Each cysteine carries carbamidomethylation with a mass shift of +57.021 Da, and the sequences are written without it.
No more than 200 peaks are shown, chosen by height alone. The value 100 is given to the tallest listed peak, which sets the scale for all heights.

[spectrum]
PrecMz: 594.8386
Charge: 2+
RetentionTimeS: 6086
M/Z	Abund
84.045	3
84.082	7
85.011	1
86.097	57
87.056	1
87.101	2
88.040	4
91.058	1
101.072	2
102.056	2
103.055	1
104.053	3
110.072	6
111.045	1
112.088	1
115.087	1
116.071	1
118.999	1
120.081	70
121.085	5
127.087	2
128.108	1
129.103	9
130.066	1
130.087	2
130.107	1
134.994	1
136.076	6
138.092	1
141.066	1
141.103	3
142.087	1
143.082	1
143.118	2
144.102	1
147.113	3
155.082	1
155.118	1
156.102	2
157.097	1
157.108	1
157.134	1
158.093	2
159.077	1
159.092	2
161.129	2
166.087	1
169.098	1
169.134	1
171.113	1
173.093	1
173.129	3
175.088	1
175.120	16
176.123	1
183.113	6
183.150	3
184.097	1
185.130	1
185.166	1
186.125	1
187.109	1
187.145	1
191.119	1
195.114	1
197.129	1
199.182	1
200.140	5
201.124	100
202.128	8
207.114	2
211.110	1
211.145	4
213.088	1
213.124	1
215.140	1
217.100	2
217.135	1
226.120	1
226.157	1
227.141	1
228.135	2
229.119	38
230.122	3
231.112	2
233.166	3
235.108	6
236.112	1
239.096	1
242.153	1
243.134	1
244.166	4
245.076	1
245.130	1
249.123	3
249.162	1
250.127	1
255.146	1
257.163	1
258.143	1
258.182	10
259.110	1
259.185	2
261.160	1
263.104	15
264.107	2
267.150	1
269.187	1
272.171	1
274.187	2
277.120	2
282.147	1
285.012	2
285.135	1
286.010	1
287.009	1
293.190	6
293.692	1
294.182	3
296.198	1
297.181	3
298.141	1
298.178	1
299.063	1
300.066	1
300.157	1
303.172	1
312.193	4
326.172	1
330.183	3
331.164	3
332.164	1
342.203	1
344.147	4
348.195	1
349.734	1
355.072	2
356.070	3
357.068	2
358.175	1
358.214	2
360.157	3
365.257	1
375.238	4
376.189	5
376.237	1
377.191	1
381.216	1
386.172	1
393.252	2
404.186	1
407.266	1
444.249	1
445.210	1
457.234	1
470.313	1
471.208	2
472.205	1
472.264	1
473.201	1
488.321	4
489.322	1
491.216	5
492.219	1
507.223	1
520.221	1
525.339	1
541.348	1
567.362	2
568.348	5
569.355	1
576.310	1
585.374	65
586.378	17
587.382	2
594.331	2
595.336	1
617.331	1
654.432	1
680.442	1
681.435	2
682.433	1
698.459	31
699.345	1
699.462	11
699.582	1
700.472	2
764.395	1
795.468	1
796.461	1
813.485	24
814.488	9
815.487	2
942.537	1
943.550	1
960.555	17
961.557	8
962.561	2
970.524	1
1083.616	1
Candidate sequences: {"N(+0.98)LFDLPLTVR": "98%"}
Formula: C55H89N13O16 | Calculated mass: 1187.6550 Da | Error: +6.4 ppm | Matched intensity: 75% | Bonds covered: 8 of 9 | Neutral mass: 1187.663 Da | Order not fixed by the main ion series: N1-L2
Annotated peaks: 86.10 imm(L/I), 87.10 imm(L/I) 13C, 88.04 a1, 112.09 imm(R-NH3), 120.08 imm(F), 121.09 imm(F) 13C, 157.11 y1-H2O, 158.09 y1-NH3, 175.12 y1, 176.12 y1 13C, 183.15 int. LP-CO, 187.15 int. LT-CO, 197.13 int. LT-H2O, 201.12 a2, 202.13 a2 13C, 211.11 b2-H2O, 211.15 int. LP, 215.14 int. LT, 229.12 b2, 230.12 b2 13C, 233.17 int. LF-CO, 235.11 int. FD-CO, 236.11 int. FD-CO 13C, 257.16 y2-NH3, 261.16 int. LF, 263.10 int. FD, 264.11 int. FD 13C, 274.19 y2, 293.19 y5(2+), 293.69 y5(2+) 13C, 294.18 int. PLT-H2O, 312.19 int. PLT, 326.17 int. DLP, 348.20 a3, 349.73 y6(2+), 358.18 b3-H2O, 358.21 y3-NH3, 375.24 y3, 376.19 b3, 376.24 y3 13C, 377.19 b3 13C, 470.31 y4-H2O, 472.26 y8-NH3(2+), 473.20 b4-H2O, 488.32 y4, 489.32 y4 13C, 491.22 b4, 492.22 b4 13C, 567.36 y5-H2O, 568.35 y5-NH3, 569.36 y5-NH3 13C, 585.37 y5, 586.38 y5 13C, 587.38 y5 13C2, 680.44 y6-H2O, 681.44 y6-NH3, 682.43 y6-NH3 13C, 698.46 y6, 699.46 y6 13C, 700.47 y6 13C2, 795.47 y7-H2O, 796.46 y7-NH3, 813.49 y7, 814.49 y7 13C, 815.49 y7 13C2, 942.54 y8-H2O, 960.56 y8, 961.56 y8 13C, 962.56 y8 13C2

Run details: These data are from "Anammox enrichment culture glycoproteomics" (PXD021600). Species in the dataset: Candidatus Kuenenia stuttgartensis and Candidatus Brocadia sapporoensis. Sample conditions: material: enrichment culture biomass. Protein cleavage by trypsin. Setup: Q Exactive, HCD.